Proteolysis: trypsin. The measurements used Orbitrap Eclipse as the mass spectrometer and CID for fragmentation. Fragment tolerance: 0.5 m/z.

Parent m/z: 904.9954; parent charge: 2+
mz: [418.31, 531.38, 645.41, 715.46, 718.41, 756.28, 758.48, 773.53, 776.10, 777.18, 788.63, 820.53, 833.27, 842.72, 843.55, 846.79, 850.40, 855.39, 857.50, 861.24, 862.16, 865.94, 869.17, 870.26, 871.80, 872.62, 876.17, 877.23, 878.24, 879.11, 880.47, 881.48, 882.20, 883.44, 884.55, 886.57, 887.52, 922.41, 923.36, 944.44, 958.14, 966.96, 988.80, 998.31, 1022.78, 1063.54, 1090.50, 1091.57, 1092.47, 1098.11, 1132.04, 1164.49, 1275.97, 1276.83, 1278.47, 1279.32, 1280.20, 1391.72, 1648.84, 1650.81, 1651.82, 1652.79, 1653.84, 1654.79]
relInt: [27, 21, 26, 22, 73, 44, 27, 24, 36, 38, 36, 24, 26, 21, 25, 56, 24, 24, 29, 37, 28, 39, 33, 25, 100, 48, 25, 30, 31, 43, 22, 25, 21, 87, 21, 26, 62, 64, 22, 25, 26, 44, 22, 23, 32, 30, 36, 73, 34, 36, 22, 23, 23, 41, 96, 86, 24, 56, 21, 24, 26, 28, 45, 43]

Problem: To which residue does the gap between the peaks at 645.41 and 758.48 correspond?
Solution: The gap is 113.07, which matches leucine or isoleucine (L/I), residue mass 113.08.

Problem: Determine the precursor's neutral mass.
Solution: 1807.976 Da; that is (m/z − 1.00728) times 2.

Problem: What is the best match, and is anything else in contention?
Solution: {"(tmtpro)-LLNLEGFPSGSQSR": "99%"}

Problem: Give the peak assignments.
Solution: y7 (718.41), y9 +GF (922.41), y11 +LE (1164.49), y12 +N (1278.47), y13 +L (1391.72), b1 +(tmtpro)-L (418.31), b2 +L (531.38), b3 +N (645.41), b4 +L (758.48), b5 +E (887.52), b6 +G (944.44), b7 +F (1091.57), y9 iso1 (923.36), b7 iso1 (1092.47), y12 iso1 (1279.32)

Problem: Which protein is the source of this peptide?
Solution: ATP-dependent RNA helicase SUPV3L1, mitochondrial (SUPV3L1, Q8IYB8), residues 685 to 698.